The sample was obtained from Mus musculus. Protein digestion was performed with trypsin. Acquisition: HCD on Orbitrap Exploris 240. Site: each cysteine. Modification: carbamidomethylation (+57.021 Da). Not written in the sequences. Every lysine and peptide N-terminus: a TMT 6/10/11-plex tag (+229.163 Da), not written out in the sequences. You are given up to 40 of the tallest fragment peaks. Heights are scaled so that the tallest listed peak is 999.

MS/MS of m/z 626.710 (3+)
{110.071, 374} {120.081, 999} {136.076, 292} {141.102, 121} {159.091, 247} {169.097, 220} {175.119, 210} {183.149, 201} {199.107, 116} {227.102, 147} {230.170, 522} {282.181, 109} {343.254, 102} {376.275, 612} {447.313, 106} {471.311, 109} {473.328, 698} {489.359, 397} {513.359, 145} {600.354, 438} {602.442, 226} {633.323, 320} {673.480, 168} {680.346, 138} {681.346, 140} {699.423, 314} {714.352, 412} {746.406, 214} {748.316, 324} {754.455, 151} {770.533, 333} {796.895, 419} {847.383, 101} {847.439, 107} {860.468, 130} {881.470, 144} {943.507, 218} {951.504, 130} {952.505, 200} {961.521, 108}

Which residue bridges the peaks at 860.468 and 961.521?
The observed gap, 101.053, agrees with the residue mass of threonine (T), 101.048.

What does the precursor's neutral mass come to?
In daltons, 1877.108, from (m/z − 1.00728) × 3.

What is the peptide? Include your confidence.
IQEPYTFPAILK
Reliability: firm, 99%
Alternative assignments: none

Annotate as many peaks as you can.
- 120.081: Imm-F
- 136.076: Imm-Y
- 230.170: whole tag
- 282.181: int PAI
- 343.254: b1
- 376.275: y1
- 471.311: b2
- 489.359: y2
- 600.354: b3
- 602.442: y3
- 673.480: y4
- 770.533: y5
- 860.468: b5
- 943.507: b6-H2O
- 961.521: b6